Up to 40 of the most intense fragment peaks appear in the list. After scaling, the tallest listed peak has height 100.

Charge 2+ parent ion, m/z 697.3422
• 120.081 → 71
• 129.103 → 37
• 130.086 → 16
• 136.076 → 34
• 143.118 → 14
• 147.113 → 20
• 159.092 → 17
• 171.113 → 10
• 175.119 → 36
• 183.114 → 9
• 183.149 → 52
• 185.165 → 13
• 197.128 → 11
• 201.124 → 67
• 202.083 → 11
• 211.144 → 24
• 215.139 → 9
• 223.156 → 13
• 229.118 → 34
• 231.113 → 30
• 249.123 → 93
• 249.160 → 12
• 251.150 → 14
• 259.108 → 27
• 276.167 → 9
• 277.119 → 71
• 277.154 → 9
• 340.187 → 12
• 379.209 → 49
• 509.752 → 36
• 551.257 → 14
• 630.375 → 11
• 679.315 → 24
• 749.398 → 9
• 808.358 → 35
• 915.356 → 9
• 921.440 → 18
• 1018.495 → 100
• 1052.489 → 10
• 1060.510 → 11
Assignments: 175.119 is y1 +R | 379.209 is y3 +GF | 551.257 is y5 +GD | 679.315 is y6 +Q | 808.358 is y7 +E | 921.440 is y8 +L | 1018.495 is y9 +P | 509.752 is y9^2 | 277.119 is b2 +EF | 259.108 is b2-H2O | 249.123 is a2 | 183.149 is PL-CO internal | 197.128 is VP internal | 211.144 is PL internal | 340.187 is PLE internal | 120.081 is imm F
Match: EFVPLEQGDGFR (very high)
PTMs: none
Elemental formula: C63H92N16O20
Mass error: +1.8 ppm
Explained intensity: 61%
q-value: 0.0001
Protein's organism: Mus musculus
Precursor neutral mass: 1392.670 Da
Termini: one end was not made by the enzyme

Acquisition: Sample origin: Mus musculus. Kidney mitochondrial membranes (20 µg) digested with trypsin in 0.5% deoxycholate for 48 h; deoxycholate removed by ethyl acetate extraction; nano C18 reverse-phase LC, 84 min gradient; Q Exactive Plus, HCD top-10 DDA, label-free. Conditions of this sample: material: kidney mitochondrial membranes; genotype: Ndufs4 knockout (-/-); health: Leigh syndrome model; time: age 4-5 weeks. The proteins were cleaved with trypsin. Fragmentation = HCD.